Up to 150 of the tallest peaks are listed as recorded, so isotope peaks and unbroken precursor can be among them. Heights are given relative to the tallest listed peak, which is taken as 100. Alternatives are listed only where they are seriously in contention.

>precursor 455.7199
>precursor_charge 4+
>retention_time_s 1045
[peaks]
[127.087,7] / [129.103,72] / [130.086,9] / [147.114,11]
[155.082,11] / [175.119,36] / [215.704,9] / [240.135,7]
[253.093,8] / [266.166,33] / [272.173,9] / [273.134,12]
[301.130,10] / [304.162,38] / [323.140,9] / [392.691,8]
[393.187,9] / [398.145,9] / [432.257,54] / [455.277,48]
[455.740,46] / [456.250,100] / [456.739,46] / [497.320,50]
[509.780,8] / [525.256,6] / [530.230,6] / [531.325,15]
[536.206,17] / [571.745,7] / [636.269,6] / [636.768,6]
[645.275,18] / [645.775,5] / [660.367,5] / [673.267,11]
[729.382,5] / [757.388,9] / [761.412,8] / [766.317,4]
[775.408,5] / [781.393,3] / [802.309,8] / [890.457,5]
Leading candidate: (-17.03)-QATHDHEKETEVKER
Match probability: 0.99
Modified residues: cyclisation to pyroglutamate on the N-terminus | Elemental formula: C75H118N24O29 | Calculated mass: 1818.8497 Da | Intensity explained: 38% | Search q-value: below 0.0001 | Protein's organism: Mus musculus | Neutral mass: 1818.850 Da | Order not shown by the fragments: Q1-D5
Ion assignments:
* 155.08 = a(2)
* 175.12 = y(1)
* 253.09 = int HD
* 266.17 = y(4)++
* 304.16 = y(2)
* 432.26 = y(3)
* 509.78 = y(8)++
* 530.23 = b(9)++
* 531.33 = y(4)
* 536.21 = b(5)
* 571.75 = b(10)-H2O++
* 636.27 = b(11)-H2O++
* 636.77 = b(11)-NH3++
* 645.28 = b(11)++
* 645.78 = b(11)++ M+1
* 660.37 = y(5)
* 673.27 = b(6)
* 761.41 = y(6)
* 802.31 = b(7)
* 890.46 = y(7)

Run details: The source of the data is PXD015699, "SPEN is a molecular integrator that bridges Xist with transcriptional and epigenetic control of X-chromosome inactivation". Organism(s): Mus musculus. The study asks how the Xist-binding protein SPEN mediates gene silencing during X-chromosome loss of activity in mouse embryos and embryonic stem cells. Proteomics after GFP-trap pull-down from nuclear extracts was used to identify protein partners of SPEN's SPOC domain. The sample: material: nuclear extract; extract: GFP-trap immunoprecipitate. Protease: trypsin. Fragmentation by HCD; spectra measured on Q Exactive HF-X.